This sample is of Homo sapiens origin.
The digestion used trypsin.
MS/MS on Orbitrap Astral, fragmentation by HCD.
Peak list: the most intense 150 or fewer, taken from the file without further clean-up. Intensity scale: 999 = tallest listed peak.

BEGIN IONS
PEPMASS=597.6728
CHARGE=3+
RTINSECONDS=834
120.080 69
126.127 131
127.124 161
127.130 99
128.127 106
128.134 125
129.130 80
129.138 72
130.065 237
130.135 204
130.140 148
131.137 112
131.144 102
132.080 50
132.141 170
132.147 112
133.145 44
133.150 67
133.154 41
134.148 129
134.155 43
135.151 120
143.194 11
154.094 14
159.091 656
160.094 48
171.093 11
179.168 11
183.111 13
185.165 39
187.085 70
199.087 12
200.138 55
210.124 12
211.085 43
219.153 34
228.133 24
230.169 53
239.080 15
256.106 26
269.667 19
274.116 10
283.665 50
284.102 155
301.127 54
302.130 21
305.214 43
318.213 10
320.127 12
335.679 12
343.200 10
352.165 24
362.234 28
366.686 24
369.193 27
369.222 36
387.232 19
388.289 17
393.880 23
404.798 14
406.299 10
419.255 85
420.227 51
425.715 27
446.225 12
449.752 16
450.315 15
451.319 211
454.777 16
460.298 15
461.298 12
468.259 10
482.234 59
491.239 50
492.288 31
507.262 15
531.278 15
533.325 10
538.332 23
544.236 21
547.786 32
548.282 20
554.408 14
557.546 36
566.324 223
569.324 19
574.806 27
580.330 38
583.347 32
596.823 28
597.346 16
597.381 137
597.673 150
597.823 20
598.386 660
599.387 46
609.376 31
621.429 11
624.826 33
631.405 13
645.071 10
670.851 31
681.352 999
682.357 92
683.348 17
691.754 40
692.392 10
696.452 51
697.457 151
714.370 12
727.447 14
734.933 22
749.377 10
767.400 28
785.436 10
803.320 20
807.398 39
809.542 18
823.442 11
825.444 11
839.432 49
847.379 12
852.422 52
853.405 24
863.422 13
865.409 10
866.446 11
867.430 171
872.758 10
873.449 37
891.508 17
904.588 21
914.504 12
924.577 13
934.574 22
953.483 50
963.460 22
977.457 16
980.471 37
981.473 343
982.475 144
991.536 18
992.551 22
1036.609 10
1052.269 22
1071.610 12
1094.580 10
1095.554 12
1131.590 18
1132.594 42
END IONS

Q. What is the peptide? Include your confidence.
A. (tmtpro)-GGFDWNLVFK(tmtpro)
Estimated confidence: confident
Not ruled out: none in contention

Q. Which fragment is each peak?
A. 120.080 (F immonium) | 126.127 (reporter ion) | 127.124 (reporter ion) | 127.130 (reporter ion) | 128.127 (reporter ion) | 128.134 (reporter ion) | 129.130 (reporter ion) | 129.138 (reporter ion) | 130.135 (reporter ion) | 130.140 (reporter ion) | 131.137 (reporter ion) | 131.144 (reporter ion) | 132.141 (reporter ion) | 132.147 (reporter ion) | 133.145 (reporter ion) | 133.150 (reporter ion) | 133.154 (reporter ion) | 134.148 (reporter ion) | 134.155 (reporter ion) | 135.151 (reporter ion) | 159.091 (W immonium) | 160.094 (W immonium M+1) | 200.138 (internal NL-CO) | 228.133 (internal NL) | 301.127 (internal WN) | 302.130 (internal WN M+1) | 305.214 (tag ion) | 362.234 (b(1)) | 419.255 (b(2)) | 451.319 (y(1)) | 538.332 (a(3)) | 566.324 (b(3)) | 597.673 (precursor+++) | 681.352 (b(4)) | 682.357 (b(4) M+1) | 697.457 (y(3)) | 839.432 (a(5)) | 867.430 (b(5)) | 924.577 (y(5)) | 953.483 (a(6)) | 963.460 (b(6)-H2O) | 981.473 (b(6)) | 982.475 (b(6) M+1)

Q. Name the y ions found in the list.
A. y1, y3 and y5.

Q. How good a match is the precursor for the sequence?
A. Referenced to the computed m/z of 597.6744, the error is -2.6 ppm.

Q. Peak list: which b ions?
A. b1, b2, b3, b4, b5 and b6.

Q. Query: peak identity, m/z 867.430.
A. The ion b(5) gives the peak at m/z 867.430; it corresponds to the first 5 residues (GGFDW), charge 1+.